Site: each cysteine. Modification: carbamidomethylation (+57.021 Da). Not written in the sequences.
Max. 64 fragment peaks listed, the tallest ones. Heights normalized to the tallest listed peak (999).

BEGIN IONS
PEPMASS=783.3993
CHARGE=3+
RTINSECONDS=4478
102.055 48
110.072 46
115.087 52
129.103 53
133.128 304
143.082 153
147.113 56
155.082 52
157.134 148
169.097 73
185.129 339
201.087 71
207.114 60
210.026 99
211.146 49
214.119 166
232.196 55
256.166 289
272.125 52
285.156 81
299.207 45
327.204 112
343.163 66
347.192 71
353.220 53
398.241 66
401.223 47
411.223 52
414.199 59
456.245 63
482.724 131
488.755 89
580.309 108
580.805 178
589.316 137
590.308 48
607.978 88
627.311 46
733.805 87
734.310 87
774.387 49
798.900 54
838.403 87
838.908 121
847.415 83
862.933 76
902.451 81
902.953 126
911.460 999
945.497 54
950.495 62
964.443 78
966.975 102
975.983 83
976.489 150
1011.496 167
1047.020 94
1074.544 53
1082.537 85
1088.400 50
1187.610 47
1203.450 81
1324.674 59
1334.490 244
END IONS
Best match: LAAAAEPGAGSQHLEVRDEVAEK, probability 0.99
PTMs: none
Formula: C99H162N30O36
Monoisotopic mass: 2347.1768 Da
Bonds covered: 12 of 22
Protein's organism: Homo sapiens
Measured neutral mass: 2347.176 Da
Residues the ladder does not order: L1-A2, G8-A9, G10-Q12, H13-L14, V16-V20, A21-E22
Ion assignments:
mz,ion
102.055,E immonium
110.072,H immonium
115.087,AA-CO internal
129.103,y1-H2O+
143.082,AA internal
147.113,y1+
155.082,PG internal
157.134,a2+
185.129,b2+
201.087,AE internal
214.119,AAA internal
256.166,b3+
272.125,AAE internal
285.156,AAAA internal
299.207,a4+
327.204,b4+
343.163,AAAE internal
347.192,y3+
398.241,b5+
798.900,y14++
862.933,y16++
902.451,y17-H2O++
902.953,y17-NH3++
911.460,y17++
945.497,y8+
966.975,y18-H2O++
975.983,y18++
976.489,y18++ iso1
1011.496,y19++
1047.020,y20++
1074.544,y9+
1082.537,y21++
1324.674,y11+

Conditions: The specimen is from Homo sapiens. The spectra were recorded with HCD fragmentation.